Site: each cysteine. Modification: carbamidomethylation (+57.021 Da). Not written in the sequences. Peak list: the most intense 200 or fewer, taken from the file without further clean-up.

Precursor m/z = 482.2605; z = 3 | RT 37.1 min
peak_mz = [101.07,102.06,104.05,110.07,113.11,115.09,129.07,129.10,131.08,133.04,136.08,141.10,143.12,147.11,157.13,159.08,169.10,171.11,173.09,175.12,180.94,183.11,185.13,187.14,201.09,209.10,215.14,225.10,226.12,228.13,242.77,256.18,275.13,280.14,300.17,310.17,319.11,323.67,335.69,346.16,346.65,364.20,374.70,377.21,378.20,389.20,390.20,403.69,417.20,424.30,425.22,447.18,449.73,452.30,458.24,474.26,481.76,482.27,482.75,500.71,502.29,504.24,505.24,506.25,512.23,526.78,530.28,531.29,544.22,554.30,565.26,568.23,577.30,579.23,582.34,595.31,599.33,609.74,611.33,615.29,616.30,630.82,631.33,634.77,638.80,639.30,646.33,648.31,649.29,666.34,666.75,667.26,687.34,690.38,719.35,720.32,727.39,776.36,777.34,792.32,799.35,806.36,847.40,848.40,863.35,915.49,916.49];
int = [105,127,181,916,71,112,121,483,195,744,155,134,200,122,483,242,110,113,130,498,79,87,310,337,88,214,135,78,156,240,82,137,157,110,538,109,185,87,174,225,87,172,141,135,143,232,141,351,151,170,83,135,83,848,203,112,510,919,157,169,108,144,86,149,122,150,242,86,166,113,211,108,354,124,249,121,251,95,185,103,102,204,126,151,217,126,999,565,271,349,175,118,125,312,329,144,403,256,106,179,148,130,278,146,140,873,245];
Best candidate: LAAHHPQIAETTR
How sure: 99%
Molecular formula: C62H101N21O19; Matched intensity: 26%; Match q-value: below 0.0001
Peak labels: 101.07 [Imm-Q], 102.06 [Imm-E], 110.07 [Imm-H], 157.13 [a2+], 175.12 [y1+], 185.13 [b2+], 280.14 [y5-H2O++], 346.16 [int(AHH)], 377.21 [y3+], 378.20 [b7++], 417.20 [int(AAHH)], 449.73 [y8-NH3++], 458.24 [y8++], 502.29 [a5+], 506.25 [y4+], 526.78 [y9++], 530.28 [b5+], 595.31 [y10++], 630.82 [y11++], 631.33 [y11++ iso1], 666.34 [y12++], 690.38 [y6+], 915.49 [y8+], 916.49 [y8+ iso1]
Looks chimeric with: RVPVM(ox)AGAGSNNTR [z=3] - 256.18 [b2+], 452.30 [b4+], 599.33 [b5+], 648.31 [y6+], 719.35 [y7+], 727.39 [b7+], 776.36 [y8+], 847.40 [y9+]

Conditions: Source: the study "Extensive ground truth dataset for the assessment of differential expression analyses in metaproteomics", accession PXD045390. The digest was prepared with trypsin. Run on Orbitrap Exploris 480, fragmented with HCD.